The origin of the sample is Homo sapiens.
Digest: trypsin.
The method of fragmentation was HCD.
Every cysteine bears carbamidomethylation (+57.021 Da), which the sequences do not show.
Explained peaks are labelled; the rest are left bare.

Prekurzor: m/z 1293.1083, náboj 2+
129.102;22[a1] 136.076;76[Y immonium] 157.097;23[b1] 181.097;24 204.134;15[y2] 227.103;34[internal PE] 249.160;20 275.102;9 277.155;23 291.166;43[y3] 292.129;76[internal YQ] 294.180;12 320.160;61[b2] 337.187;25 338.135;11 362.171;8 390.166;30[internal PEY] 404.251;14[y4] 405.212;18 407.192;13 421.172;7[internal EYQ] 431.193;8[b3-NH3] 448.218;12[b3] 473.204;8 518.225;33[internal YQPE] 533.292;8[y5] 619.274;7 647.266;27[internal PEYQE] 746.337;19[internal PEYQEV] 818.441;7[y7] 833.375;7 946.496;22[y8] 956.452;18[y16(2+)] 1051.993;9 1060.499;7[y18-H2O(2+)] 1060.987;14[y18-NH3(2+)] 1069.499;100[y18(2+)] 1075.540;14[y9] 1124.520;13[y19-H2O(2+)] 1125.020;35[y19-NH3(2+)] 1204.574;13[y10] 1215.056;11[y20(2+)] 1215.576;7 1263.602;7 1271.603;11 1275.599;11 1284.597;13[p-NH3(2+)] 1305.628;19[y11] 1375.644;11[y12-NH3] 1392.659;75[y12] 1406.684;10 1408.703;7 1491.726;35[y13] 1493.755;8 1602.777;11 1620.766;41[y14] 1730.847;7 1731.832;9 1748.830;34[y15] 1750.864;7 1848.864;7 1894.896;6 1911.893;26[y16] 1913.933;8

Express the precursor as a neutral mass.
Computed: 2584.202 Da. Method: (m/z − 1.00728) × 2.

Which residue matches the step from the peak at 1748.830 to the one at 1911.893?
The distance between the peaks is 163.063, which fits the residue mass of tyrosine (Y), 163.063.

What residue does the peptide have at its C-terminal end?
Lysine, written K.

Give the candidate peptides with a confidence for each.
(carb)-LYQPEYQEVSTEEQREEISGK, firm

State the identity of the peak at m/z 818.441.
m/z 818.441 corresponds to y7, i.e. the last 7 residues (REEISGK), charge 1+.

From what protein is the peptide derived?
Hypoxia up-regulated protein 1 (HYOU1, Q9Y4L1), residues 754 to 774.